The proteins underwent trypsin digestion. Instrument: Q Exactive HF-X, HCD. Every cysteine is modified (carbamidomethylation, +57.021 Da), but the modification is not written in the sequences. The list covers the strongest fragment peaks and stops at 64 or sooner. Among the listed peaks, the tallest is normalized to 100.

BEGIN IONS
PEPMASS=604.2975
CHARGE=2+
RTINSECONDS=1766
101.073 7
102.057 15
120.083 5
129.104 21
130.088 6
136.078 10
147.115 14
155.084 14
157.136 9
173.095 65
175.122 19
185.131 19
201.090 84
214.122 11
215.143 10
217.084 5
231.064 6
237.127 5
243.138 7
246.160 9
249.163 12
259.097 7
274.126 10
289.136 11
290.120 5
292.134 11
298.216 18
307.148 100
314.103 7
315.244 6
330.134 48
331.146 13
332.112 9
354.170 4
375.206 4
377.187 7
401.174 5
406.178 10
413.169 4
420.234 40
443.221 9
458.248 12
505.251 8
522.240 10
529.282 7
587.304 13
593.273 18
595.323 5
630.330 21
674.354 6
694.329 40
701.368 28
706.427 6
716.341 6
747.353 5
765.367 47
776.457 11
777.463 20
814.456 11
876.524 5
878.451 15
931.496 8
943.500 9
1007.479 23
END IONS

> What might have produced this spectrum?
AEELATAM[Oxidation]EAR
Est. probability: 90%

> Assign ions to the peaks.
- 175.12: y1 +R
- 246.16: y2 +A
- 375.21: y3 +E
- 522.24: y4 +M[Oxidation]
- 694.33: y6 +TA
- 765.37: y7 +A
- 878.45: y8 +L
- 201.09: b2 +AE
- 330.13: b3 +E
- 443.22: b4 +L
- 529.28: y5-CH4SO
- 630.33: y6-CH4SO
- 701.37: y7-CH4SO
- 747.35: y7-H2O
- 814.46: y8-CH4SO
- 943.50: y9-CH4SO
- 173.10: a2
- 102.06: immonium E

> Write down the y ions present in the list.
y1, y2, y3, y4, y6, y7 and y8.

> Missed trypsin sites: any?
Missed cleavages: none.